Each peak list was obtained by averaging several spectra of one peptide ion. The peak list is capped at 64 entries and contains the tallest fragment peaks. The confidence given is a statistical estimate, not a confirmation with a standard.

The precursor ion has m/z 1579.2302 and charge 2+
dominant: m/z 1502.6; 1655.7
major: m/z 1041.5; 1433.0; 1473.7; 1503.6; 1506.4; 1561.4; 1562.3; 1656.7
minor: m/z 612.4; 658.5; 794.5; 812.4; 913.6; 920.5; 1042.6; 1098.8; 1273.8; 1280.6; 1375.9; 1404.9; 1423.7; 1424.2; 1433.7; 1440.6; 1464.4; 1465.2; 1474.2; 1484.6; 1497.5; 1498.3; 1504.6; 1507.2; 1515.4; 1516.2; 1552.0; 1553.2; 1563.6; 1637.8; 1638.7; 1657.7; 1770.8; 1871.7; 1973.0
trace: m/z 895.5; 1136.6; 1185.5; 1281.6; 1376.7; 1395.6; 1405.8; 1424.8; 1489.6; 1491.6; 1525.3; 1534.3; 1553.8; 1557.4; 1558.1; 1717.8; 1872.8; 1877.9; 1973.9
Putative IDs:
#1 VLHFDSITGAGSTTDSQC(+57.02)GSSEYVHNLFK [99%]
Formula: C136H205N37O48S
Bonds covered: 13 of 28
Protein: Ovalbumin-related protein Y (SERPINB14B, P01014)
Protein positions: 57-85
Taxon: Gallus gallus
Fragment annotation: 612.4: b5, 794.5: b7-H2O, 812.4: b7, 895.5: b8-H2O, 920.5: y7, 1041.5: b10, 1042.6: b10 isotope, 1136.6: y9, 1185.5: b12, 1273.8: y24++, 1280.6: y11, 1281.6: y11 isotope, 1395.6: y26-H2O++, 1433.0: b27++, 1440.6: y12, 1484.6: b15-H2O, 1502.6: b15, 1503.6: b15 isotope, 1506.4: b28++, 1638.7: y14-NH3, 1655.7: y14, 1656.7: y14 isotope, 1717.8: b17, 1770.8: y15, 1871.7: y16, 1872.8: y16 isotope, 1877.9: b18

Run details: Derived from Gallus gallus. The fragmentation method was CID. Fragment m/z values are accurate only to about 0.5.